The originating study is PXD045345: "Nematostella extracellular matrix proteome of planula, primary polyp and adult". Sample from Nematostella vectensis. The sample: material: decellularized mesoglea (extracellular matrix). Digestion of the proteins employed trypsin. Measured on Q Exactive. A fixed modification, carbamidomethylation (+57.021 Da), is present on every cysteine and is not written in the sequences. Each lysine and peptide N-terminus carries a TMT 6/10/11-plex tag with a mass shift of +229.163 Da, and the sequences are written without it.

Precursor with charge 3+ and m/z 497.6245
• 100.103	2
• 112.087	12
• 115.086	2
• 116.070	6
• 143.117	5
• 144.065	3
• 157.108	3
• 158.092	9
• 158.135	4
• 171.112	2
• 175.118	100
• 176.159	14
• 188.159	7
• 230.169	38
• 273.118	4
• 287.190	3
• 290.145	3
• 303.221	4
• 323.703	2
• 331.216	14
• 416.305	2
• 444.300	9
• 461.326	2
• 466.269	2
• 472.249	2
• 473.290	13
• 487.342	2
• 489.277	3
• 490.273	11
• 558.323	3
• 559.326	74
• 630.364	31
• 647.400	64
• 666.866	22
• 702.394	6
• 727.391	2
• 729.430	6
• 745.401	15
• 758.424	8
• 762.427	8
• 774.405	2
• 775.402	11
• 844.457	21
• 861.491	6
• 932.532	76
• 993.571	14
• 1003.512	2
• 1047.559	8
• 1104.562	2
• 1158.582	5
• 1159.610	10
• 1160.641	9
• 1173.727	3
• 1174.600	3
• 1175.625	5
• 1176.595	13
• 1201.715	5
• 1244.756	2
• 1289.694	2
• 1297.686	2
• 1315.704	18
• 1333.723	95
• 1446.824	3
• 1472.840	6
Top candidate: TLDAVDKDR
P(correct): 99%
Modifications: only the fixed ones
Molecular formula: C58[13C]8H113N15[15N]2O21
Mass error: +0.7 ppm
Share of listed intensity explained: 64%
Cleavages seen: 8 of 8
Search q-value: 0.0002
From protein: EF-hand domain-containing protein (NEMVEDRAFT_v1g201060, A7RRJ4)
Protein positions: 212-220
Protein's organism: Nematostella vectensis
Order not fixed by the main ion series: none
Ions assigned:
ion	m/z
imm(R-NH3)	112.087
internal AV-CO	143.117
y1-H2O	157.108
y1-NH3	158.092
internal AV	171.112
y1	175.118
cleaved tag	230.169
y2-NH3	273.118
y2	290.145
a1	303.221
b1	331.216
a2	416.305
b2	444.300
internal DK	473.290
b3	559.326
b4	630.364
y3	647.400
b5	729.430
y4-NH3	745.401
y4	762.427
b6	844.457
y5	861.491
y6	932.532
y7	1047.559
y8	1160.641
b7	1201.715